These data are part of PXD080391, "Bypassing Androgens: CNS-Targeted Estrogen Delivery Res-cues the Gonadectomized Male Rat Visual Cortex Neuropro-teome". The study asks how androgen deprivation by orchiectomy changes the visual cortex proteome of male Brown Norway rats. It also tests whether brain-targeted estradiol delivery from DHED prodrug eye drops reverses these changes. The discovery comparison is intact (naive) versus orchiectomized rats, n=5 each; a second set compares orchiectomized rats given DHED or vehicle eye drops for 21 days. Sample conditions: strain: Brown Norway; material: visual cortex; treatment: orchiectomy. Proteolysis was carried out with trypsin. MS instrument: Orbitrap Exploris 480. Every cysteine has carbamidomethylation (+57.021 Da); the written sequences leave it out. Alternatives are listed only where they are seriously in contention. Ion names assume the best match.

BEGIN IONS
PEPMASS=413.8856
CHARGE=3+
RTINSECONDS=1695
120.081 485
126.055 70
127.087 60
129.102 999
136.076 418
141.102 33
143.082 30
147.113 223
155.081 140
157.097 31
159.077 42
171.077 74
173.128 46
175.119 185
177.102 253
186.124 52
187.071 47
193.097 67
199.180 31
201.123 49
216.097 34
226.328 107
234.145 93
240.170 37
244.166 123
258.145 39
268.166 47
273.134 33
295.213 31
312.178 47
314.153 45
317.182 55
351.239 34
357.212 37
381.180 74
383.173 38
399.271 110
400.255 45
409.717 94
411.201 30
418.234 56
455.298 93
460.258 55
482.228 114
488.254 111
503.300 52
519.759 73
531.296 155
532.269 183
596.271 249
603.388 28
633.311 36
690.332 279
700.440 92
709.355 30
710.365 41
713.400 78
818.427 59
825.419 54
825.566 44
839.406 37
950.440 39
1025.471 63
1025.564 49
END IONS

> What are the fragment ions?
  129.10 y1-H2O
  596.27 y5
  147.11 y1
  532.27 y5-CH4SO
  531.30 b5
  482.23 y4
  234.15 y2
  381.18 y3
  317.18 y3-CH4SO
  503.30 a5
  400.26 b4
  295.21 b3-H2O
  709.36 y6

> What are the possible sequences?
AKLSMINTM[Oxidation]SK [99%]

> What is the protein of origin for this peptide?
Endophilin-A1 (Sh3gl2, O35179), residues 66 to 76.

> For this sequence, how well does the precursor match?
Calc. m/z 413.8860, error -1.1 ppm.

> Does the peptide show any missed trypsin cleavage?
The number of missed sites is 1: after K2.